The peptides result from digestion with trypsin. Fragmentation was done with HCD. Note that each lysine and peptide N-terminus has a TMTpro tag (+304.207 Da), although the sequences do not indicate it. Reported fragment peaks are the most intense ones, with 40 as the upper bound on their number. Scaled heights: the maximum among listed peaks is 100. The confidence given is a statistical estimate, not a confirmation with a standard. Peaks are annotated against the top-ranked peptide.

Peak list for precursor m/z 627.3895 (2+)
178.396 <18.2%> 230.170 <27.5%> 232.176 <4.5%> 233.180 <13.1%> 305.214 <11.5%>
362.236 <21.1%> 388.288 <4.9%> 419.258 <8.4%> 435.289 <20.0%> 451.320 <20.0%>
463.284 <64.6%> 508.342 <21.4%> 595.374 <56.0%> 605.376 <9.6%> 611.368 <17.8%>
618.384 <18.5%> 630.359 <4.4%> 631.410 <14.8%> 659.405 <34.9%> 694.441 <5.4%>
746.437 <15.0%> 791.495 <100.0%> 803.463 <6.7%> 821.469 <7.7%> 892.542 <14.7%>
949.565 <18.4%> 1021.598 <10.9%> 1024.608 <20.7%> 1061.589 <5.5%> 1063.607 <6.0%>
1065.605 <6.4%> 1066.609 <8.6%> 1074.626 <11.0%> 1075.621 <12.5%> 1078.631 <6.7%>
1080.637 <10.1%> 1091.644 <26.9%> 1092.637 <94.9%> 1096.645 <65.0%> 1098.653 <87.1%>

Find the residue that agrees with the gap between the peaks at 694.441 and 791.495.
The gap amounts to 97.054; the matching residue is proline (P) at residue mass 97.053.

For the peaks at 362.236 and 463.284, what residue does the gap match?
Taking the difference yields 101.048, in agreement with threonine (T), residue mass 101.048.

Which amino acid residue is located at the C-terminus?
It is lysine (K).

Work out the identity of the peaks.
mz,ion
451.320,y1 +K
508.342,y2 +G
595.374,y3 +S
694.441,y4 +V
791.495,y5 +P
892.542,y6 +T
362.236,b1 +G
463.284,b2 +T
659.405,b4 +PV
746.437,b5 +S
803.463,b6 +G
435.289,a2
631.410,a4
618.384,precursor-H2O(2+)
305.214,intact tag

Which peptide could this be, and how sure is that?
GTPVSGK
Confidence: 0.99
Competing matches: none found